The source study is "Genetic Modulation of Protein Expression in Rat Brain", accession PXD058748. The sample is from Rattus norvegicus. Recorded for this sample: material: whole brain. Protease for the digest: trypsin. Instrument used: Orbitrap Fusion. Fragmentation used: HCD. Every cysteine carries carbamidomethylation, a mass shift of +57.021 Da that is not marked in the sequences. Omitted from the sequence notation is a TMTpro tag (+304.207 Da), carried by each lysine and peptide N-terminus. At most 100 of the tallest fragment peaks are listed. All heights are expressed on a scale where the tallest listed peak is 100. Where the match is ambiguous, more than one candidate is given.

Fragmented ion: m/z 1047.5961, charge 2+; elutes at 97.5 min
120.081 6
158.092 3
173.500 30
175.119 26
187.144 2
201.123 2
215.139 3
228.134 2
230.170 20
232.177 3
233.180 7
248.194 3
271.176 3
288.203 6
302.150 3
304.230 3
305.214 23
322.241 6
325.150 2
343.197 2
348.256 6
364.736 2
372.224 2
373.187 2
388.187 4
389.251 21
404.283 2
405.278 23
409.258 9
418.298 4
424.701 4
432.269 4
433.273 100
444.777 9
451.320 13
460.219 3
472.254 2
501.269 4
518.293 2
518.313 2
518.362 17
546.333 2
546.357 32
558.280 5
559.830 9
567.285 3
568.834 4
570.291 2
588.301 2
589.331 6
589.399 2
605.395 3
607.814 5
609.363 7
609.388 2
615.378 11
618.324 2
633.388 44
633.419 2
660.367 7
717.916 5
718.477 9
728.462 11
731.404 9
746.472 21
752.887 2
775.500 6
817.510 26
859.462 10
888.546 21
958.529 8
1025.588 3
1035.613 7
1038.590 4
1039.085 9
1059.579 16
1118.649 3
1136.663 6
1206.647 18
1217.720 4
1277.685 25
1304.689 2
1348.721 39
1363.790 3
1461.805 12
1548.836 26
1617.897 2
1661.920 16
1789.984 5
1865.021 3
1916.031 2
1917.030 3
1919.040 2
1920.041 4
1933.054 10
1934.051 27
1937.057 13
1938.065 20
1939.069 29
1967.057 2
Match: QISIAAFTVQAAAETLR [0.99]
Modifications: only the fixed ones
Formula: C87[13C]7H157N23[15N]2O28
Calculated monoisotopic mass: 2093.1805 Da
Explained intensity: 66%
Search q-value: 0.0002
From protein: Glutamate carboxypeptidase 2 (Folh1, P70627)
Position in protein: 733-749
Organism: Rattus norvegicus
Observed mass: 2093.178 Da
Order taken from the database: none
Assignments:
b1: 433.273
b3: 633.388
y13: 1348.721
b2: 546.357
y1: 175.119
b5: 817.510
y15: 1548.836
y12: 1277.685
whole tag: 305.214
a1: 405.278
y3: 389.251
b4: 746.472
b6: 888.546
y11: 1206.647
a2: 518.362
y16: 1661.920
y10: 1059.579
y14: 1461.805
b3-H2O: 615.378
b4-H2O: 728.462
y8: 859.462
y7: 731.404
a4: 718.477
precursor-NH3^2: 1039.085
y9: 958.529
b7: 1035.613
y6: 660.367
y5: 589.331
y2: 288.203
F immonium: 120.081
b8: 1136.663
y4-NH3: 501.269
precursor-H2O^2: 1038.590
b9-H2O: 1217.720
b10: 1363.790
b8-H2O: 1118.649
y1-NH3: 158.092
y2-NH3: 271.176
int TL: 215.139
a3: 605.395
y3-NH3: 372.224
int VQ: 228.134
int TL-CO: 187.144
y4: 518.293
int IS: 201.123
int SIAA: 343.197